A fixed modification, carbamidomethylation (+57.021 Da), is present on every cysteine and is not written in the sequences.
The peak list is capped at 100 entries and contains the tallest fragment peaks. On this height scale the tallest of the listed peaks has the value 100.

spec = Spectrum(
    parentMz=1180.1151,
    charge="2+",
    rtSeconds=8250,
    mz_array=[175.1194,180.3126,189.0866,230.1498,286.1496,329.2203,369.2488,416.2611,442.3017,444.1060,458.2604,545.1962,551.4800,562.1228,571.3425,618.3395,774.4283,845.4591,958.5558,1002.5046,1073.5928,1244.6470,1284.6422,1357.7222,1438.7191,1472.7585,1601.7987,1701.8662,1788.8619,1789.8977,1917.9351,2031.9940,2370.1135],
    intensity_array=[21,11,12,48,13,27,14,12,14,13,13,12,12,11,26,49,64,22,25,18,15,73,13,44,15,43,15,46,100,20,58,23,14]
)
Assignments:
175.1194: y1 +R
416.2611: y3 +LQ
618.3395: y5 +MA
774.4283: y7 +GV
845.4591: y8 +A
958.5558: y9 +L
1073.5928: y10 +D
1244.6470: y12 +GN
1357.7222: y13 +L
1472.7585: y14 +D
1701.8662: y16 +TQ
1788.8619: y17 +S
1917.9351: y18 +E
230.1498: b2 +TK
329.2203: b3 +V
442.3017: b4 +I
571.3425: b5 +E
1002.5046: b9
286.1496: y2-NH3
189.0866: int(ST)
Proposed peptide: TKVIESTQDLGNDLAGVMALQR
How sure: secure
Close rivals: -
Calculated mass: 2358.2213 Da; Mass error: -2.4 ppm; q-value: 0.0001; Observed mass: 2358.216 Da

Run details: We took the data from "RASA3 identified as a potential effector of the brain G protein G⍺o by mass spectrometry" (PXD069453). Sample source (organism): Mus musculus. The study asks whether activated Gαo directly binds effector proteins in the brain. Gαo complexes were immunopurified from mouse brain lysates pretreated with GDP or GTPγS, with control IgG immunoprecipitations as negative controls, in triplicate, and analysed by LC-MS/MS to find proteins enriched with active Gαo. The sample: material: whole brain lysate immunoprecipitate; treatment: anti-Gαo IP, GTPγS; dose: 100 µM nucleotide; extract: gel plug in-gel tryptic digest. Proteins were subjected to digestion with trypsin. Spectra from Q Exactive Plus, fragmentation method HCD.